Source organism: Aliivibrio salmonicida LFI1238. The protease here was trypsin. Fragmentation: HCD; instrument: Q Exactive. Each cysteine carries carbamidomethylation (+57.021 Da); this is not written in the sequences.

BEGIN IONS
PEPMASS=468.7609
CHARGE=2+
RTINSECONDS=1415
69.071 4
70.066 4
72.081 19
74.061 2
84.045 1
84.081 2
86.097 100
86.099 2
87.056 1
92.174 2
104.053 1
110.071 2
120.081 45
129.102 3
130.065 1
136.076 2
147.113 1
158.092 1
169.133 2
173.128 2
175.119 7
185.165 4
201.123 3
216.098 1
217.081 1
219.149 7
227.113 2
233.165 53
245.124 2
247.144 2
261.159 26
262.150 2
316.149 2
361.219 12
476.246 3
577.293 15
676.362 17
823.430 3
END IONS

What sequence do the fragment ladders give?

Given a precursor m/z of 468.7609 and a charge of 2+, the neutral mass equals 935.507 Da.

For the y series, read from the C-terminus and start from water plus a proton (19.018):
y1 175.119: +156.101 = R
y2 262.150: +87.031 = S
y3 361.219: +99.069 = V
y4 476.246: +115.027 = D
y5 577.293: +101.047 = T
y6 676.362: +99.069 = V
y7 823.430: +147.068 = F
Remainder from the last y ion to MH+: 113.08 = L/I

It matches IFVTDVSR, which is 935.508 Da by calculation. The mass differences alone cannot distinguish L from I.

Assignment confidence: confident
Peaks accounted for: 72.08 (immonium V) | 74.06 (immonium T) | 86.10 (immonium L/I) | 120.08 (immonium F) | 158.09 (y1-NH3) | 173.13 (internal VT-CO) | 175.12 (y1) | 201.12 (internal VT) | 217.08 (internal TD) | 219.15 (internal FV-CO) | 233.17 (a2) | 245.12 (y2-NH3) | 247.14 (internal FV) | 261.16 (b2) | 262.15 (y2) | 316.15 (internal VTD) | 361.22 (y3) | 476.25 (y4) | 577.29 (y5) | 676.36 (y6) | 823.43 (y7)